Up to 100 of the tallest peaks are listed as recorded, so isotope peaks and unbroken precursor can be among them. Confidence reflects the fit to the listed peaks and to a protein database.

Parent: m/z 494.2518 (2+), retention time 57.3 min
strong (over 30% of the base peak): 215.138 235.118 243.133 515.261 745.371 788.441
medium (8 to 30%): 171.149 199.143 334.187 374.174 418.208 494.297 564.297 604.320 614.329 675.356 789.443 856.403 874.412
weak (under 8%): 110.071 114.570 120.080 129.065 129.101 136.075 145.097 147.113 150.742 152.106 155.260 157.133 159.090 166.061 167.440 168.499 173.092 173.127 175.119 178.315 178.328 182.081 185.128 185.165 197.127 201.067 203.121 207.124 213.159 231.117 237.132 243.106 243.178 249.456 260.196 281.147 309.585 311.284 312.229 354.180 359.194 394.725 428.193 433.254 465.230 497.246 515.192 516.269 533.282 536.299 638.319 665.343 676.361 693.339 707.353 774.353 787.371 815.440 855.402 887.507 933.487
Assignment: LEMVPHVY, near certain, 99%
Mass error: -0.5 ppm
Cleavages seen: 7 of 7
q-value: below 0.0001
Residues whose order the peaks leave open: none
Marked peaks:
ion	m/z
y4	515.26
a2	215.14
b2	243.13
y6	745.37
int(PH)	235.12
y7	874.41
int(VPH)	334.19
y5	614.33
y3	418.21
y7-H2O	856.40
b3	374.17
int(MVPH)	465.23
Imm-Y	136.08
b6++	354.18
Imm-H	110.07
int(HV)	237.13
y1	182.08
int(VP)	197.13
int(MV)	231.12
int(MV-CO)	203.12
int(PH-CO)	207.12
int(VPHV)	433.25
y2	281.15
y4-H2O	497.25
y4 iso1	516.27
b6	707.35

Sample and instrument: Species listed for the study: Yarrowia lipolytica and Rhodotorula toruloides. Sample details: strain: IFO0880; material: cells; method: label-free data-dependent acquisition, Orbitrap Fusion Lumos. Protease: trypsin. Spectra were acquired by HCD fragmentation.